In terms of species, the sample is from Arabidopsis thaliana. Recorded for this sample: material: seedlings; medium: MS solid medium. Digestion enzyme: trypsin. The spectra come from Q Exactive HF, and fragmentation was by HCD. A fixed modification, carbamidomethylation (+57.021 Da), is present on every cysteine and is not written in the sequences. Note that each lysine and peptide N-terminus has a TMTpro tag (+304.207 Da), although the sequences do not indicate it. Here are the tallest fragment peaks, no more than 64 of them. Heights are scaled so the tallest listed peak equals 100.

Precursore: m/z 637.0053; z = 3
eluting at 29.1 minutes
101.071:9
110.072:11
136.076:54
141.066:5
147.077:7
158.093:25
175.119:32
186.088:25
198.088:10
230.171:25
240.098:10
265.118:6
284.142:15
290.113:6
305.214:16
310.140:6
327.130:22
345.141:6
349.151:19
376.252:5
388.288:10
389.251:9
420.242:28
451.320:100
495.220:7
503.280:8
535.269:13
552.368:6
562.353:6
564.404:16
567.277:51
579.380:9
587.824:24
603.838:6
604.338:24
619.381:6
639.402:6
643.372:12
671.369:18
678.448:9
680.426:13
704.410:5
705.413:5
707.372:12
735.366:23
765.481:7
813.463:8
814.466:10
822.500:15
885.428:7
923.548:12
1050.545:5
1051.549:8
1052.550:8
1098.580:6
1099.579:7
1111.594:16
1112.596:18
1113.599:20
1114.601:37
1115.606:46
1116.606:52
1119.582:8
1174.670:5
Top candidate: DM[Oxidation]PAPPDGQTQK
Match confidence: very high
PTMs: oxidation on M2
Calculated monoisotopic mass: 1907.9908 Da
Precursor error: +1.7 ppm
Bonds covered: 6 of 11
Precursor neutral mass: 1907.994 Da
Residues whose order the peaks leave open: P3-A4, P5-Q9
Assignments:
* 101.071 = Q immonium
* 305.214 = cleaved tag
* 310.140 = int(PPD)
* 420.242 = b1
* 451.320 = y1
* 495.220 = int(PPDGQ)
* 503.280 = b2-CH4SO
* 562.353 = y2-NH3
* 567.277 = b2
* 579.380 = y2
* 587.824 = y8(2+)
* 671.369 = b4-CH4SO
* 680.426 = y3
* 707.372 = a4
* 735.366 = b4